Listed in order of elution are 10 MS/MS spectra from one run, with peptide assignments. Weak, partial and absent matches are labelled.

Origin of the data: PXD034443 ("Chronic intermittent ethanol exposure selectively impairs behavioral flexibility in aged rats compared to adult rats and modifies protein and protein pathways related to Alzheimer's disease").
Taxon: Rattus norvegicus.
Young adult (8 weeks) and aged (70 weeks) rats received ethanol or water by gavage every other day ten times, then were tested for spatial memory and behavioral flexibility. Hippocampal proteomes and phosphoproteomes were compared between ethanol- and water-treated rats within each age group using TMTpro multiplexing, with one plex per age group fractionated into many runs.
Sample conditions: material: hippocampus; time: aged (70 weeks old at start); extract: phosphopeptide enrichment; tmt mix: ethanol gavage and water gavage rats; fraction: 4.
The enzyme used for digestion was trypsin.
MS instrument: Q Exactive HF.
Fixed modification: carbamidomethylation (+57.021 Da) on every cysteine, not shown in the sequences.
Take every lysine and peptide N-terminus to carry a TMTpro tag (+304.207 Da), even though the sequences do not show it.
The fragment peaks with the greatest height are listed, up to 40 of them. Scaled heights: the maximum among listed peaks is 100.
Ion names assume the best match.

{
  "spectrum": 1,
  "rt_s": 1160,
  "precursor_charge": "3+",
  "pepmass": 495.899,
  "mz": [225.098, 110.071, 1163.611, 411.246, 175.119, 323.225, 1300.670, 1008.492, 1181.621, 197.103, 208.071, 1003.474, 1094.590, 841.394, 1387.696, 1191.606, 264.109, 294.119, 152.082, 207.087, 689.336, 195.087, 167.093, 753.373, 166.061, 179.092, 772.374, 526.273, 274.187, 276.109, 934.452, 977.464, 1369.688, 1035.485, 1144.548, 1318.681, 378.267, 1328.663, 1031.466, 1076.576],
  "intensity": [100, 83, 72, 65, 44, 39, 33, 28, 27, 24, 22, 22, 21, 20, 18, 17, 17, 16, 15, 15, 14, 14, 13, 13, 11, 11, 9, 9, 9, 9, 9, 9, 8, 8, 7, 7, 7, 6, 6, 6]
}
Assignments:
110.071	immonium H
411.246	y3
175.119	y1
689.336	y5
772.374	y6-H3PO4
526.273	y4
274.187	y2
977.464	b6-H3PO4
Putative IDs:
* SHST[Phospho]YDHVR, toss-up
* S[Phospho]HSTYDHVR, long shot
* SHS[Phospho]TYDHVR, long shot

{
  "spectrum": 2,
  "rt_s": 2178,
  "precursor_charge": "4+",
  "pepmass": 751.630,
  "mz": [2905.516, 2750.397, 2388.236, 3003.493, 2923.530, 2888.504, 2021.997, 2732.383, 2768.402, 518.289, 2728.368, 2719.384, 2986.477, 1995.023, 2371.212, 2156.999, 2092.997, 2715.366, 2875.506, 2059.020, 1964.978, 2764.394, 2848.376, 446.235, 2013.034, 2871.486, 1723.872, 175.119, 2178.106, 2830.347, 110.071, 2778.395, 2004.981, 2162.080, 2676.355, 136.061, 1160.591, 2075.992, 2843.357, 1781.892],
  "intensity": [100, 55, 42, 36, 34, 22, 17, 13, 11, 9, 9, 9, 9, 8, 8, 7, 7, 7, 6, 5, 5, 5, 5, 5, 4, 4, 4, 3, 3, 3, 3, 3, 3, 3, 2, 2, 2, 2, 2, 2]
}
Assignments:
2388.236	y24
3003.493	precursor
2021.997	y21
518.289	b3-H3PO4
2371.212	y24-NH3
1964.978	y20
446.235	y4
1723.872	y17
175.119	y1
2178.106	y22
110.071	immonium H
2004.981	y21-NH3
1160.591	y12-NH3
Putative IDs:
* GSS[Phospho]PIRGPSGPPSHQGLGGPGHRPSSR, likely
* GS[Phospho]SPIRGPSGPPSHQGLGGPGHRPSSR, long shot

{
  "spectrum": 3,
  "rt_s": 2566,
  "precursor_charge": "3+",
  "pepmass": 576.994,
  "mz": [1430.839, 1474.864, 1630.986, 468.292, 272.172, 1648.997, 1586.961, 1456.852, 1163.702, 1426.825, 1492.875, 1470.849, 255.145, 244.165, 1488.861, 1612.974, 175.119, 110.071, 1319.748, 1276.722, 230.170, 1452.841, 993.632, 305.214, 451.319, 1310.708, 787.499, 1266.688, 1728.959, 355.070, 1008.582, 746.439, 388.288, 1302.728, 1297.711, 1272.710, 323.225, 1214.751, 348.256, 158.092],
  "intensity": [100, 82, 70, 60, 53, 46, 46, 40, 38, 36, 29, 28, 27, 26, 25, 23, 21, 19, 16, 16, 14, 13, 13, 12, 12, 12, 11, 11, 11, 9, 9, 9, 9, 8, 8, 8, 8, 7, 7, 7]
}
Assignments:
468.292	y4
272.172	y2
1456.852	b9-H3PO4
1163.702	b6-H3PO4
255.145	y2-NH3
175.119	y1
993.632	b4
305.214	tag ion
1728.959	precursor
158.092	y1-NH3
Putative IDs:
* KGAQTS[Phospho]PVPR, very likely
* KGAQT[Phospho]SPVPR, long shot
Calculated mass: 1727.9581 Da | Bonds covered: 4 of 9 | Stretches of unproven order: K1-Q4, T5-S6, P7-V8

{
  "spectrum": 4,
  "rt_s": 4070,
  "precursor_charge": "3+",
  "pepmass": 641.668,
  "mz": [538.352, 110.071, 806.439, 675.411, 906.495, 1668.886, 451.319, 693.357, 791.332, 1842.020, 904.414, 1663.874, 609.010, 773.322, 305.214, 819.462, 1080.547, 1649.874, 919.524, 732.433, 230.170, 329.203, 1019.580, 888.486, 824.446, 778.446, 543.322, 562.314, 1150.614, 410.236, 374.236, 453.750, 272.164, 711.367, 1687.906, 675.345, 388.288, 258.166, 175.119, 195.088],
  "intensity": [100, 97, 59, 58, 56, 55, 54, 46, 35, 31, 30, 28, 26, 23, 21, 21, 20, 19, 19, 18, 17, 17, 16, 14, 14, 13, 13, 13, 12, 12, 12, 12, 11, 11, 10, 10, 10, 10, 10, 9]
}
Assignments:
538.352	y2
110.071	immonium H
806.439	b5-H3PO4
675.411	y3
906.495	y6
451.319	y1
693.357	b4-H3PO4
791.332	b4
904.414	b5
609.010	precursor-H3PO4³⁺
773.322	b4-H2O
305.214	tag ion
819.462	y5
919.524	b6-H3PO4
732.433	y4
329.203	y3-H2O²⁺
1019.580	y7
888.486	y6-H2O
562.314	b3-H3PO4
1150.614	b9-H3PO4
410.236	y5²⁺
453.750	y6²⁺
195.088	int. GH
Putative IDs:
* S[Phospho]TSMLISSGHSK, likely
* ST[Phospho]SMLISSGHSK, long shot

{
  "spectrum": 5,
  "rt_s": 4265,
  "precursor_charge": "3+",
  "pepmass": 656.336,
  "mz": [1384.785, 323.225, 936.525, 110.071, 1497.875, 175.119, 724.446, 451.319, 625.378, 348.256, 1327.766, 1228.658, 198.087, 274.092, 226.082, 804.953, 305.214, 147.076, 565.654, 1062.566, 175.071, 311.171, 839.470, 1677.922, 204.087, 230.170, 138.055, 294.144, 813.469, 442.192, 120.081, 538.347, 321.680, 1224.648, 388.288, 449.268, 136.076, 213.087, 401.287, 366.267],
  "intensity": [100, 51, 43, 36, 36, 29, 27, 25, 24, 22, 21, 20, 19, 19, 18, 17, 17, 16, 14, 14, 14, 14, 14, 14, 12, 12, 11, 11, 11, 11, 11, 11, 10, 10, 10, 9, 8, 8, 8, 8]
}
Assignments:
936.525	y8
110.071	immonium H
175.119	y1
724.446	y6
625.378	y5
305.214	tag ion
1062.566	y10-H3PO4
839.470	y7
538.347	y4
401.287	y3
Putative IDs:
* SSSQLGS[Phospho]PDVSHLIR, toss-up
* SS[Phospho]SQLGSPDVSHLIR, long shot
* S[Phospho]SSQLGSPDVSHLIR, long shot
* SSS[Phospho]QLGSPDVSHLIR, long shot

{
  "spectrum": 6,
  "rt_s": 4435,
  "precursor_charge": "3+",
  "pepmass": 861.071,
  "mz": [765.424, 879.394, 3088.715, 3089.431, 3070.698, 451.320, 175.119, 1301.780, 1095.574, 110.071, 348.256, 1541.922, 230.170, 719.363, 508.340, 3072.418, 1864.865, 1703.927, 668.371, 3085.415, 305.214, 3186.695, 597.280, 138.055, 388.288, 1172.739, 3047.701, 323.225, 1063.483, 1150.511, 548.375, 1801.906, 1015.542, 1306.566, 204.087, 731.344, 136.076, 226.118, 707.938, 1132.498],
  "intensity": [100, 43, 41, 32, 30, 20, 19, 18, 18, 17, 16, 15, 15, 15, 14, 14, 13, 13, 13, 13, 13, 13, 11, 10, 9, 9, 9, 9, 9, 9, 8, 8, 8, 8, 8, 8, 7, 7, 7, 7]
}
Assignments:
765.424	y4
879.394	b6
451.320	y1
719.363	b5
508.340	y2
668.371	y3
305.214	tag ion
1063.483	b8
1150.511	b9
1306.566	b11-H3PO4
1132.498	b9-H2O
Putative IDs:
* GGQGDCPSSSS[Phospho]LEAVPCGK, likely
* GGQGDCPSSS[Phospho]SLEAVPCGK, long shot

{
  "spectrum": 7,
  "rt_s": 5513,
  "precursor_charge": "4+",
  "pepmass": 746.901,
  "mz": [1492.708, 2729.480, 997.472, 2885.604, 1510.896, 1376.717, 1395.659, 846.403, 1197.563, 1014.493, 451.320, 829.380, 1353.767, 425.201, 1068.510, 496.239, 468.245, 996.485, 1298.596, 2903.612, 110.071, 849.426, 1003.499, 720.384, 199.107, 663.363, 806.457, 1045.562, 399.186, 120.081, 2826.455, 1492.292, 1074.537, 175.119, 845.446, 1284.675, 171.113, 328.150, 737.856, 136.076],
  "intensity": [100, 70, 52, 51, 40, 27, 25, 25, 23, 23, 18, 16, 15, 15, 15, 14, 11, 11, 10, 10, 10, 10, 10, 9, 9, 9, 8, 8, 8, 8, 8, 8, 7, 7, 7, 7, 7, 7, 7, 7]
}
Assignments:
1510.896	b9-H3PO4
1376.717	y14
1045.562	y11
120.081	immonium F
175.119	y1
845.446	y9
136.076	immonium Y
Putative IDs:
* KGSFSGRLS[Phospho]PAYSLGSLTGASPR, toss-up
* KGS[Phospho]FSGRLSPAYSLGSLTGASPR, long shot
* KGSFS[Phospho]GRLSPAYSLGSLTGASPR, long shot

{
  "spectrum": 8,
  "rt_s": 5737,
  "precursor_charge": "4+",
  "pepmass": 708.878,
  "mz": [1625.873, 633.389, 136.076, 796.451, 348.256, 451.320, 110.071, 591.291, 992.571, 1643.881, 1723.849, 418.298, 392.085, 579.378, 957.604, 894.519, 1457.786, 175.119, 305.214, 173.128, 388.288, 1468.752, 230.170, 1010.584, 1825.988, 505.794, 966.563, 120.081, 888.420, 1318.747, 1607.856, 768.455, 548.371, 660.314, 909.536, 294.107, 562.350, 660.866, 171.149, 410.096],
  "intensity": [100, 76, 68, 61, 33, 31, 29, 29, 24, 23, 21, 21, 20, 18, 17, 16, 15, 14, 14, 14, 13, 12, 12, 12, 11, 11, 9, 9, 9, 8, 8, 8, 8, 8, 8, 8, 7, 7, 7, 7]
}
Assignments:
1625.873	y12-H3PO4
633.389	b3
136.076	immonium Y
796.451	b4
110.071	immonium H
591.291	y5
992.571	b6-H2O
1723.849	y12
418.298	b1
1457.786	y10-H3PO4
175.119	y1
305.214	tag ion
1010.584	b6
1825.988	y14-H3PO4
966.563	int. PAHKLD
888.420	y8-H3PO4
768.455	a4
660.314	y6-H3PO4
909.536	b5
660.866	y9-H3PO4²⁺
Putative IDs:
* ITNYLTVPAHKLDS[Phospho]PTMSR, near certain
Calculated mass: 2831.4902 Da | Bonds covered: 8 of 18 | Stretches of unproven order: T2-N3, P8-S14, P15-S18

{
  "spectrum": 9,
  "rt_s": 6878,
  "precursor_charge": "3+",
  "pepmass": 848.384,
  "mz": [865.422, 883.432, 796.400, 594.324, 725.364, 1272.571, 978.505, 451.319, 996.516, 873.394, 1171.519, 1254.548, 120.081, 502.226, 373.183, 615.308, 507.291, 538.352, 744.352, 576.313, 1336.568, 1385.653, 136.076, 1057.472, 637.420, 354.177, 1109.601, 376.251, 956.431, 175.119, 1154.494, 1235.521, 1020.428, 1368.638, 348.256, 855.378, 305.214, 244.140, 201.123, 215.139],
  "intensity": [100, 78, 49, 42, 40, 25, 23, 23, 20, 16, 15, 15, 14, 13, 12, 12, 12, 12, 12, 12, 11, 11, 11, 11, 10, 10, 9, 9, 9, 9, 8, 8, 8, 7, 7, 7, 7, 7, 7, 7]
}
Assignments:
865.422	b6-H2O
883.432	b6
796.400	b5
594.324	b3
725.364	b4
978.505	b7-H2O
996.516	b7
873.394	y7-H3PO4
502.226	y4-H3PO4
373.183	y3-H3PO4
615.308	y5-H3PO4
507.291	b2
744.352	y6-H3PO4
576.313	b3-H2O
1336.568	y11-H3PO4
1109.601	b8
376.251	b1
175.119	y1
1235.521	y10-H3PO4
1020.428	y8-H3PO4
348.256	a1
305.214	tag ion
244.140	y2-H3PO4
201.123	int. SI
215.139	int. LT
Putative IDs:
* AMSMASILTNTM[Oxidation]EELEES[Phospho]R, near certain
Calculated mass: 2542.1327 Da | Bonds covered: 9 of 18 | Stretches of unproven order: T9-S18

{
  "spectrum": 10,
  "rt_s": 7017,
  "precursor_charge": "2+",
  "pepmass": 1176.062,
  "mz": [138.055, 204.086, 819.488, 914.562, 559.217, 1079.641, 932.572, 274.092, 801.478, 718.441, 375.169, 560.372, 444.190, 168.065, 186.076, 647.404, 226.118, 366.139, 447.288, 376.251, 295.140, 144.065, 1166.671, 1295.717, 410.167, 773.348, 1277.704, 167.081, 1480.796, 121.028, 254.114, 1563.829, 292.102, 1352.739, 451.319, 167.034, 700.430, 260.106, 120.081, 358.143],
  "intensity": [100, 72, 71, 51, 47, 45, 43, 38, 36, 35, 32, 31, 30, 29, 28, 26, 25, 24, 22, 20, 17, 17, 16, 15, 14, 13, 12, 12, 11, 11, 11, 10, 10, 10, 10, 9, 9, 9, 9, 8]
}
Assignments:
819.488	b6
914.562	b7-H2O
559.217	y5-H3PO4
1079.641	b8
932.572	b7
801.478	b6-H2O
718.441	b5
375.169	y3
560.372	b3
444.190	y4-H3PO4
647.404	b4
226.118	int. PQ
447.288	b2
376.251	b1
1166.671	b9
1295.717	b10
773.348	y7-H3PO4
1277.704	b10-H2O
1480.796	b12
1563.829	b13-H2O
1352.739	b11
700.430	b5-H2O
260.106	y2-H2O
120.081	immonium F
358.143	y3-NH3
Putative IDs:
* AALSATIFSEGQTLDS[Phospho]PQM, near certain
Calculated mass: 2350.1088 Da | Bonds covered: 13 of 18 | Stretches of unproven order: T13-S16, P17-M19